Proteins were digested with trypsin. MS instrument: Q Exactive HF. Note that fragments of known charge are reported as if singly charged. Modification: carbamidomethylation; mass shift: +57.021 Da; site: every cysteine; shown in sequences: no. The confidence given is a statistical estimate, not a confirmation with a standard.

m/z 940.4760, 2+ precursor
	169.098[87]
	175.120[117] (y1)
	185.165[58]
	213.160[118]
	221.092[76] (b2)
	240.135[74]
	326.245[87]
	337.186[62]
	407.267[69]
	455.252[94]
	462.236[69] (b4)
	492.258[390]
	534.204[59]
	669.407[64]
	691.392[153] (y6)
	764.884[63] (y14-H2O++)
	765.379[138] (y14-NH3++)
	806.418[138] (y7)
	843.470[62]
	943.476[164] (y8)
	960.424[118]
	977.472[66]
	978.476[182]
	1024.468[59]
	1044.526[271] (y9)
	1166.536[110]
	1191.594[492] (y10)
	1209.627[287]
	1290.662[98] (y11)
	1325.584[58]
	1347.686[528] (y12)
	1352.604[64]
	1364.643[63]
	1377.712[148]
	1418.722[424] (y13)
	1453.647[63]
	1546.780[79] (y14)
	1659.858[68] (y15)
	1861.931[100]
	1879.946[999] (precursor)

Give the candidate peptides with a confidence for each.
- YGLQAGVFTHDVQAAFR (very strong, 99%)

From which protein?
NADP-dependent glyceraldehyde-3-phosphate dehydrogenase (gapN, A0ABY3YYS0), residues 407 to 423.